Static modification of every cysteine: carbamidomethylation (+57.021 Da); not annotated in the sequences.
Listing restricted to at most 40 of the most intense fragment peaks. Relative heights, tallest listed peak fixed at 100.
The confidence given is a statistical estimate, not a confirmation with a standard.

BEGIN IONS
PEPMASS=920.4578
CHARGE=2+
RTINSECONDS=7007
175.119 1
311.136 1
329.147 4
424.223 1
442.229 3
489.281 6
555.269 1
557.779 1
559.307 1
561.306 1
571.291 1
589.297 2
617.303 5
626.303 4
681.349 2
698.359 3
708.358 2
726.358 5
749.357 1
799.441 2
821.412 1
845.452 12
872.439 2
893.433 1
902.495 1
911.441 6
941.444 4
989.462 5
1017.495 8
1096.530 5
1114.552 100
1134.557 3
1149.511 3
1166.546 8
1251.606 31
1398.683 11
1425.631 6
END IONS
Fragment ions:
mz,ion
175.119,y_1 +R
489.281,y_4 +LSN
845.452,y_7 +LQD
1017.495,y_9 +GD
1114.552,y_10 +P
557.779,y_10^2
1251.606,y_11 +H
626.303,y_11^2
1398.683,y_12 +F
329.147,b_3 +EAQ
442.229,b_4 +L
589.297,b_5 +F
726.358,b_6 +H
1096.530,y_10-H2O
617.303,y_11-H2O^2
311.136,b_3-H2O
424.223,b_4-H2O
571.291,b_5-H2O
708.358,b_6-H2O
561.306,a_5
698.359,a_6
911.441,p-H2O^2
Assignment: EAQLFHPGDLQDLSNR - 99%
Modifications: none | Chemical formula: C79H122N24O27 | Mass error: +5.4 ppm | Matched intensity: 83% | Bond coverage: 8 of 15 | Protein's organism: Homo sapiens | Order taken from the database: E1-Q3, G8-D9, L10-D12, L13-N15

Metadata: The study's record names Homo sapiens and Toxoplasma gondii RH. Sample conditions: strain: RH AP2XII-1 mAID / AP2XI-2 mAID; material: infected human foreskin fibroblast cells; genotype: AP2XII-1 and AP2XI-2 conditional double knockdown (auxin-inducible degron); treatment: indole-3-acetic acid (AP2 depletion); time: 48 h; medium: DMEM with 10% fetal bovine serum. The proteins underwent trypsin digestion. Run on Q Exactive HF.